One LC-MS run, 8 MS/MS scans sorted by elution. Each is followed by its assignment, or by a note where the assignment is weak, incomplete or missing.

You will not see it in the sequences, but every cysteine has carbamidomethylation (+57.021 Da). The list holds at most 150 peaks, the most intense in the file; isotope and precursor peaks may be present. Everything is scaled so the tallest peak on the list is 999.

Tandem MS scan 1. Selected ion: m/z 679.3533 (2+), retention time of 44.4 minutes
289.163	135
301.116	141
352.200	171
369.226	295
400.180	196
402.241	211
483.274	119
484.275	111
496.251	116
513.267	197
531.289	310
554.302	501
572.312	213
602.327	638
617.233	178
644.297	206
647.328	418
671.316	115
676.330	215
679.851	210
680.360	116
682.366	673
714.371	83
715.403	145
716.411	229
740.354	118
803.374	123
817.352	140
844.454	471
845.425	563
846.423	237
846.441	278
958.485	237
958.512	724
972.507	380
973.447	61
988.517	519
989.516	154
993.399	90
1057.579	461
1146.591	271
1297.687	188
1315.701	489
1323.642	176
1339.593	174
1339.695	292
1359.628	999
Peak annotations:
301.116: b3
352.200: y3-NH3
369.226: y3
400.180: b4
483.274: y4
513.267: b5
554.302: y5
676.330: b6
682.366: y6
845.425: y7
846.423: y7 iso1
958.512: y8
1057.579: y9
Proposed sequence: DGQVLYQANPPR, probability 99%
Mods: none
Intensity explained: 34%

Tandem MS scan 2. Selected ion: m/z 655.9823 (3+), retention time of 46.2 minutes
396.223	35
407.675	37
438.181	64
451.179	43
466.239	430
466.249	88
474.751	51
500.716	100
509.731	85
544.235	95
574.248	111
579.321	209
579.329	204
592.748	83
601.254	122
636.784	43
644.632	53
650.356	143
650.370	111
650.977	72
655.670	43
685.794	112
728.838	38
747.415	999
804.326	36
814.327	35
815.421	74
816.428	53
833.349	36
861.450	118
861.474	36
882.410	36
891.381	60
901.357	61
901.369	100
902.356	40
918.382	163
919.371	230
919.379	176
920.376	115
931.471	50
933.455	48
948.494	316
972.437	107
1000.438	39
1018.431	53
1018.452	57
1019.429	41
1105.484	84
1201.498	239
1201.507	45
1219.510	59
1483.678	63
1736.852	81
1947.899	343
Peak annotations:
396.223: int. NPAL
407.675: b8-H2O^2
451.179: b9-H2O^2
466.239: y4
474.751: y9^2
500.716: b10-H2O^2
509.731: b10^2
544.235: b11-H2O^2
574.248: b5
579.321: y5
601.254: b12-H2O^2
650.356: y6
685.794: b14-NH3^2
747.415: y7
814.327: b8-H2O
861.450: y8
891.381: a9
901.357: b9-H2O
902.356: b9-H2O iso1
919.371: b9
920.376: b9 iso1
931.471: y9-NH3
948.494: y9
1000.438: b10-H2O
1018.431: b10
1019.429: b10 iso1
1105.484: b11
1201.507: b12-H2O
1219.510: b12
1483.678: b15-NH3
Proposed sequence: MYAHAGSNSVSNPALGAYR, probability 90%
Mods: none
Intensity explained: 63%

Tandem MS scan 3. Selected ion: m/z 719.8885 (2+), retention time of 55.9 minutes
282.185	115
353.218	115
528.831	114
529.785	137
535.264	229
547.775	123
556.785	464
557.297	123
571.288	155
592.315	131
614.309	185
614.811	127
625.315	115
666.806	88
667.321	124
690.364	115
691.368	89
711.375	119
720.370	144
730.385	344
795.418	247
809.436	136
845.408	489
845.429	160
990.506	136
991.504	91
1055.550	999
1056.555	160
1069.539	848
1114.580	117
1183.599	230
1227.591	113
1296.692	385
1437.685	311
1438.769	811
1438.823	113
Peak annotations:
547.775: y10-H2O^2
556.785: y10^2
592.315: y11^2
625.315: int. PIDGEL
711.375: prec-NH3^2
730.385: y6
845.408: y7
990.506: b11-H2O
991.504: b11-H2O iso1
1055.550: y9
1056.555: y9 iso1
1183.599: y11
1296.692: y12
1438.769: prec
Proposed sequence: AALAGPIDGELQQR, probability 90%
Mods: none
Intensity explained: 54%

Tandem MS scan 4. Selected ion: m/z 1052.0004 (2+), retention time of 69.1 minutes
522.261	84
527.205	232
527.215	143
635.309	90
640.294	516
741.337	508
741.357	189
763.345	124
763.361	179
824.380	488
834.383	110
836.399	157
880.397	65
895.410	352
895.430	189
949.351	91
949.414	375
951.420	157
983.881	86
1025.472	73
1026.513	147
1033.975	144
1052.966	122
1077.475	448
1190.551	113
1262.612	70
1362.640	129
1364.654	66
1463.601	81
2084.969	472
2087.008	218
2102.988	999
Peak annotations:
527.205: b5
635.309: y6
640.294: b6
741.337: b7
763.361: y7
824.380: b8-H2O
834.383: y8
895.410: b9-H2O
949.414: y9
1026.513: b10
1077.475: y10
1190.551: y11
1362.640: y13
Proposed sequence: [Gln->pyro-Glu]-QTADQLTTAIQDAQNDSATK, probability 90%
Mods: cyclisation to pyroglutamate on the N-terminus
Intensity explained: 51%

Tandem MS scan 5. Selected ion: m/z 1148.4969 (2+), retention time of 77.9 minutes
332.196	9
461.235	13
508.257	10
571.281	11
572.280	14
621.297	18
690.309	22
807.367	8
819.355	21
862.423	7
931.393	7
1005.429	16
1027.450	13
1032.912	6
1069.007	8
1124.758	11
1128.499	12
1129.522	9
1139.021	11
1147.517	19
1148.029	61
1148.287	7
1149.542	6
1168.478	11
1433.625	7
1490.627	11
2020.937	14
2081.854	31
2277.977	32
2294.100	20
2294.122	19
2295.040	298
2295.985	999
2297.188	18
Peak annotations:
332.196: y4
461.235: y5
621.297: b5
690.309: y8
807.367: b7
819.355: y9
931.393: y17^2
1005.429: y10
1027.450: b9
1032.912: y19-NH3^2
1128.499: b10
1168.478: y11
2081.854: y19
2295.985: prec
Proposed sequence: LTGYWDAGYTYWEGGDEGAGK, probability 90%
Mods: none
Intensity explained: 67%

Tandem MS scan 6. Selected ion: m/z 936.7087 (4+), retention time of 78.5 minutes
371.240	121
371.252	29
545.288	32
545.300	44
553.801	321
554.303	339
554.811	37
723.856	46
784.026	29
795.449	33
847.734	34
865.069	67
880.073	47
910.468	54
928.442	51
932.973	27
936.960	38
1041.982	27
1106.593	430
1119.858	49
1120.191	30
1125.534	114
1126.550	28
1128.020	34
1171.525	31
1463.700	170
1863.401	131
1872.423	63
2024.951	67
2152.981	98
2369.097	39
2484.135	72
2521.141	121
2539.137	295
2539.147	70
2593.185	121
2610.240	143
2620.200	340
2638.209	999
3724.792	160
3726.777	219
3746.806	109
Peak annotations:
371.240: y3
545.288: y11-NH3^2
553.801: y11^2
554.303: y11^2 iso1
795.449: y8
910.468: y9
932.973: y19-H2O^2
1106.593: y11
1125.534: y33^3
1463.700: b15
2152.981: b21
2521.141: b25-H2O
2539.137: b25
2593.185: y26-NH3
2610.240: y26
2620.200: b26-H2O
2638.209: b26
Proposed sequence: QAVADALWAAHNGGTPWDYGATNNGVPVDGPNGVPVR, probability 90%
Mods: none
Intensity explained: 71%

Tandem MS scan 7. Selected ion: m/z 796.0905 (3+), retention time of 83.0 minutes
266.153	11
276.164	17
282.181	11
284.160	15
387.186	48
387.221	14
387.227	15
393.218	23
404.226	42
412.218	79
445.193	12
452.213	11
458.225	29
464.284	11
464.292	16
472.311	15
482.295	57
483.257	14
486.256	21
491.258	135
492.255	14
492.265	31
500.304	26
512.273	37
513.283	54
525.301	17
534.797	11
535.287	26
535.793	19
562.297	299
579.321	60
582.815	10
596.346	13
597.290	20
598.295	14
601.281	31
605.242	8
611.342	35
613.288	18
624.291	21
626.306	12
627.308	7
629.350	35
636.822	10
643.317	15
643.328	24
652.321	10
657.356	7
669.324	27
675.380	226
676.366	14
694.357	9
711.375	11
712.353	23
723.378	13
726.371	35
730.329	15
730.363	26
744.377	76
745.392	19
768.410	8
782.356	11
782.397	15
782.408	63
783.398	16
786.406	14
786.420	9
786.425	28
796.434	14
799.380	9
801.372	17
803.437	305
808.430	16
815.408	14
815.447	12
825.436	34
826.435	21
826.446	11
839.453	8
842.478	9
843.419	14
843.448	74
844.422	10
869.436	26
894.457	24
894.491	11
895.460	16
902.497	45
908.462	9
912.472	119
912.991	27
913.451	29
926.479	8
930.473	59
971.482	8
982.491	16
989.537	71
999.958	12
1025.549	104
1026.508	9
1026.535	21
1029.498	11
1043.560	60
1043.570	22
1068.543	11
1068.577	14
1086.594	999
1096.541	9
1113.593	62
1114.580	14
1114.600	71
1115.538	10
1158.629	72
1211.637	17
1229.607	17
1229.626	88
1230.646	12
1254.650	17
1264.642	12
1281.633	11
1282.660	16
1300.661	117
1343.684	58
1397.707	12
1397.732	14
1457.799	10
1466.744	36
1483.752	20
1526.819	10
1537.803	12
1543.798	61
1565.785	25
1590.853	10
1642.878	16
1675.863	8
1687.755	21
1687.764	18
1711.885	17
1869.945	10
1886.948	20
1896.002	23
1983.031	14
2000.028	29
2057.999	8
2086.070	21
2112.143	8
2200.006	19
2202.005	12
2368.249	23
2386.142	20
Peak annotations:
276.164: y2
282.181: b3-H2O
284.160: int. PSV
387.186: int. SLAD
387.221: b4
393.218: y7-H2O^2
404.226: y3
412.218: int. PSVQ
445.193: int. SLED
472.311: a5
482.295: b5-H2O
491.258: y4
492.265: y4 iso1
500.304: b5
525.301: int. PSVQL
534.797: y10-H2O^2
535.287: y10-NH3^2
535.793: y10-NH3^2 iso1
562.297: y5
579.321: y11^2
611.342: b6-H2O
629.350: b6
636.822: y12^2
675.380: y6
726.371: b7-H2O
744.377: b7
786.406: y7-NH3
803.437: y7
815.447: a8
825.436: b8-H2O
826.435: b8-H2O iso1
826.446: b8-H2O iso1
843.448: b8
902.497: y8
912.472: b9-H2O
930.473: b9
989.537: y9
1025.549: b10-H2O
1043.560: b10
1068.577: y10-H2O
1086.594: y10
1114.600: b11
1229.626: b12
1254.650: y12-H2O
1282.660: b13-H2O
1300.661: b13
1343.684: y13
1397.707: b14
1466.744: b15-H2O
1543.798: y15
1642.878: y16
1711.885: b17
1886.948: y18
1896.002: b19
1983.031: b20
2000.028: y19
Proposed sequence: LSVSLEDVSLADAPSVQLASQTR, probability 99%
Mods: none
Intensity explained: 71%

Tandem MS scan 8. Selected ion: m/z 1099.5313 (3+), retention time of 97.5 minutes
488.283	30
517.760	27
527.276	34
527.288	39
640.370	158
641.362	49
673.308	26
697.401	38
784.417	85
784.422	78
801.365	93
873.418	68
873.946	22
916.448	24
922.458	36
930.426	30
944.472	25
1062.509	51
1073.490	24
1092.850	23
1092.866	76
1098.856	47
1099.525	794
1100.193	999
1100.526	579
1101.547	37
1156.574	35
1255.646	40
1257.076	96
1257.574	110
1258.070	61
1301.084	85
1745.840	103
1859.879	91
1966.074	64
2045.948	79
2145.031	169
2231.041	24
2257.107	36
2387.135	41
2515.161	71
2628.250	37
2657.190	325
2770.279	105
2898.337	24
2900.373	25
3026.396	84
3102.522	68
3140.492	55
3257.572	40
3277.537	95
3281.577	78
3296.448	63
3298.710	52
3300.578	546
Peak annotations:
527.288: b5
640.370: b6
697.401: b7
784.422: b8
1099.525: prec^3
1257.076: y22^2
1257.574: y22^2 iso1
1258.070: y22^2 iso2
2657.190: y24
2770.279: y25
2898.337: y26
3140.492: y28
Proposed sequence: GVIEQIGSPGEVYENPASDFVYHFLGDSNR, probability 60%

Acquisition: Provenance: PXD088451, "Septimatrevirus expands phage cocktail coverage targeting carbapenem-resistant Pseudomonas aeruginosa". Proteins extracted in SDT buffer at 95°C, FASP digestion with trypsin, peptides extracted with formic acid/acetonitrile into PEG-preloaded vials; nanoLC (RSLC, 2-column, 108 min) DDA on timsTOF HT. The digest was prepared with trypsin. These spectra were measured on timsTOF HT.